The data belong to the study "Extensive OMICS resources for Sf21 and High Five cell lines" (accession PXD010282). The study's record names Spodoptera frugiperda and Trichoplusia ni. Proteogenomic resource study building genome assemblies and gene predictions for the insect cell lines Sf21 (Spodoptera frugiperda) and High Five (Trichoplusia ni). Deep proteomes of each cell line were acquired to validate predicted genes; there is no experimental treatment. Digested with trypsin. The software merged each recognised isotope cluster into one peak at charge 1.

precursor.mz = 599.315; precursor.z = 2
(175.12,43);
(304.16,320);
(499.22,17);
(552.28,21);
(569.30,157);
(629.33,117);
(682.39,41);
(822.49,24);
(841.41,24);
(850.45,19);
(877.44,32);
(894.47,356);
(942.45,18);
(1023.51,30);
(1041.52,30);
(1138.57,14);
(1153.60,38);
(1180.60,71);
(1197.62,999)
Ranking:
- RVTPDLPDER [0.99]
Mods: none
Matched intensity: 93%
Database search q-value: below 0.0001
Taxon: Trichoplusia ni
Order taken from the database: P4-D5, P7-D8
Fragment ions: [(175.12, "y1"), (304.16, "y2"), (499.22, "y4-NH3"), (552.28, "b5-NH3"), (569.30, "b5"), (629.33, "y5"), (682.39, "b6"), (841.41, "y7"), (877.44, "b8-NH3"), (894.47, "b8"), (942.45, "y8"), (1023.51, "b9"), (1041.52, "y9"), (1197.62, "precursor")]